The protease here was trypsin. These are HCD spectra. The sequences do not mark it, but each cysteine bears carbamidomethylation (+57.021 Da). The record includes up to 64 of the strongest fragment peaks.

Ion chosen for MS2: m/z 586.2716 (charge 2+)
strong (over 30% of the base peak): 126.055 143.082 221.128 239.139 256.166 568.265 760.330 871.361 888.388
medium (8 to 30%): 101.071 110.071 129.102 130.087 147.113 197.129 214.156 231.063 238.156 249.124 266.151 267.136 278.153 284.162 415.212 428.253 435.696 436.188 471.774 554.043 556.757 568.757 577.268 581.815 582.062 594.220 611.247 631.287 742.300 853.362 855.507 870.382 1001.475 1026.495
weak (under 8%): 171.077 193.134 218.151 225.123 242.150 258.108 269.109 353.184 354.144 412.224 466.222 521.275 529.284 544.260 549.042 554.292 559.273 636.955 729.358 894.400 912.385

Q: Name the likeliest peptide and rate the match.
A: [Acetyl]-QIQESEHMK [almost certain]

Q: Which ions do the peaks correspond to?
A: 101.071 [immonium Q] | 110.071 [immonium H] | 129.102 [y_1-H2O] | 130.087 [y_1-NH3] | 143.082 [a_1] | 147.113 [y_1] | 171.077 [b_1] | 214.156 [int IQ-CO] | 242.150 [int IQ] | 256.166 [a_2] | 258.108 [int QE] | 266.151 [b_2-H2O] | 267.136 [b_2-NH3] | 269.109 [int HM] | 278.153 [y_2] | 284.162 [b_2] | 412.224 [b_3] | 415.212 [y_3] | 435.696 [y_7-H2O++] | 436.188 [y_7-NH3++] | 544.260 [y_4] | 577.268 [p-H2O++] | 631.287 [y_5] | 760.330 [y_6] | 870.382 [y_7-H2O] | 871.361 [y_7-NH3] | 888.388 [y_7] | 894.400 [b_7] | 1001.475 [y_8]

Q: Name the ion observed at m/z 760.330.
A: That peak, m/z 760.330, is y_6: the last 6 residues (ESEHMK), charge 1+.

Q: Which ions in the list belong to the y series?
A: y1, y2, y3, y4, y5, y6, y7 and y8.

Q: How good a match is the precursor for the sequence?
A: The theoretical m/z is 586.2742, which gives an error of -4.5 ppm.

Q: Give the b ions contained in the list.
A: b1, b2, b3 and b7.